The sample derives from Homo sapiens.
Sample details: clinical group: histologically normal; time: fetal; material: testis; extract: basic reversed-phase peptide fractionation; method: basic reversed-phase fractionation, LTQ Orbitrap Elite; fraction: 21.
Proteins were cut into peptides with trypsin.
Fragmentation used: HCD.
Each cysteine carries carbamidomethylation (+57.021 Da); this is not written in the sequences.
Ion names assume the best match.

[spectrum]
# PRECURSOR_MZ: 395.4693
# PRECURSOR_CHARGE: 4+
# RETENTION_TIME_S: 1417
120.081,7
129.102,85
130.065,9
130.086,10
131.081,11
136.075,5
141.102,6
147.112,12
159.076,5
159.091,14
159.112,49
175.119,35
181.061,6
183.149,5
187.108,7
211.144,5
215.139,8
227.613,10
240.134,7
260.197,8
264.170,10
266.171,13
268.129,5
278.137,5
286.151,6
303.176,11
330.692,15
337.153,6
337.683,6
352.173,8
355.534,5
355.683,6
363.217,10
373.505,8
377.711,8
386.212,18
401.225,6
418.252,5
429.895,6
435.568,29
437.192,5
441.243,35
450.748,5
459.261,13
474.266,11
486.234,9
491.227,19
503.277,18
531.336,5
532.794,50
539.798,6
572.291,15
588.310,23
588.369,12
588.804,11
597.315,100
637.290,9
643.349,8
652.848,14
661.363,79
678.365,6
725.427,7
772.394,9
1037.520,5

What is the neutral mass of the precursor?
It comes to 1577.848 Da, via (m/z − 1.00728) × 4.

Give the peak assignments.
175.119 y1 +R | 418.252 y3 +SR | 531.336 y4 +I | 266.171 y4++ | 330.692 y5++ +E | 459.261 y7++ +KE | 532.794 y8++ +F | 355.534 y8+++ | 597.315 y9++ +E | 661.363 y10++ +K | 441.243 y10+++ | 474.266 y11+++ +V | 503.277 y12+++ +S | 377.711 y12++++ | 159.076 b2 +AS | 401.225 y3-NH3 | 643.349 y5-NH3 | 772.394 y6-NH3 | 386.212 y6-H2O++ | 450.748 y7-NH3++ | 588.310 y9-H2O++ | 588.804 y9-NH3++ | 652.848 y10-NH3++ | 240.134 b3-H2O | 131.081 a2 | 159.112 int. SV-CO | 187.108 int. SV | 120.081 F immonium

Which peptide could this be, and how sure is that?
1) ASVKEFKEEISRR, confident, 99%